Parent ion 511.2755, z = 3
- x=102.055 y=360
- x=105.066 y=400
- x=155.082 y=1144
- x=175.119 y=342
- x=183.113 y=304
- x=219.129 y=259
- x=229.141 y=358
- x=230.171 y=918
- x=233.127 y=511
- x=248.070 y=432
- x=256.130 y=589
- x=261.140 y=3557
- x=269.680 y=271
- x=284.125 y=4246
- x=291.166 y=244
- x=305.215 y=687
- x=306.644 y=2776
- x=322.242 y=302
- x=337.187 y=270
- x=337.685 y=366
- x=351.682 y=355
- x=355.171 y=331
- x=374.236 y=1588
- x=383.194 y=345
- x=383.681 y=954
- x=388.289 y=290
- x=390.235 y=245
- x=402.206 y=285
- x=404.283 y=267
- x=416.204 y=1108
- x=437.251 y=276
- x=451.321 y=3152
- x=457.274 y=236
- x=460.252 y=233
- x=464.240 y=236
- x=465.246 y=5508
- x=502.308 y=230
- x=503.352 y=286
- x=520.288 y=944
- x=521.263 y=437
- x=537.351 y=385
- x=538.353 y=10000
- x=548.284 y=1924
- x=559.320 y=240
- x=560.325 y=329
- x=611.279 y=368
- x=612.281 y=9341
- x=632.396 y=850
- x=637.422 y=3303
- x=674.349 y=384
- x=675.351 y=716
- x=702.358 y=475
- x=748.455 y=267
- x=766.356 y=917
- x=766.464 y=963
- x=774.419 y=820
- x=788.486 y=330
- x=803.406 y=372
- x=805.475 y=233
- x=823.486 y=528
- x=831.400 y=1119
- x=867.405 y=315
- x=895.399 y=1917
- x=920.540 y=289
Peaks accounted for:
  451.321 y1 +K[TMTpro]
  538.353 y2 +S
  269.680 y2(2+)
  637.422 y3 +V
  766.464 y4 +E
  823.486 y5 +G
  920.540 y6 +P
  465.246 b1 +[TMTpro]-C[Carbamidomethyl]
  612.281 b2 +M[Oxidation]
  766.356 b4 +PG
  895.399 b5 +E
  748.455 y4-18
  805.475 y5-18
  548.284 b2-64
  702.358 b4-64
  831.400 b5-64
  437.251 a1
  867.405 a5
  155.082 internal-PG
  284.125 internal-PGE
  383.194 internal-PGEV
  102.055 imm. E
  305.215 whole tag
Candidate: [TMTpro]-C[Carbamidomethyl]M[Oxidation]PGEVSK[TMTpro]
P(correct): 99%
Mods: a TMTpro tag on the N-terminus, carbamidomethylation on C1, oxidation on M2 and a TMTpro tag on K8
Molecular formula: C52[13C]14H112N12[15N]4O20S2
Theoretical neutral mass: 1530.8031 Da
Precursor error: +1.0 ppm
Explained intensity: 66%
Protein match: Nidogen-1 (Nid1, P10493)
Residues: 837-844
Protein's organism: Mus musculus
Residues the ladder does not order: none

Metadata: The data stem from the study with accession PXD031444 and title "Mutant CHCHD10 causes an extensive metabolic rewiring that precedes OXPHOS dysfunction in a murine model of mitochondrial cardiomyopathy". Sample source (organism): Mus musculus. The sample: material: heart. Cleaved with trypsin. Fragment spectra were generated by HCD and measured on Orbitrap Fusion Lumos.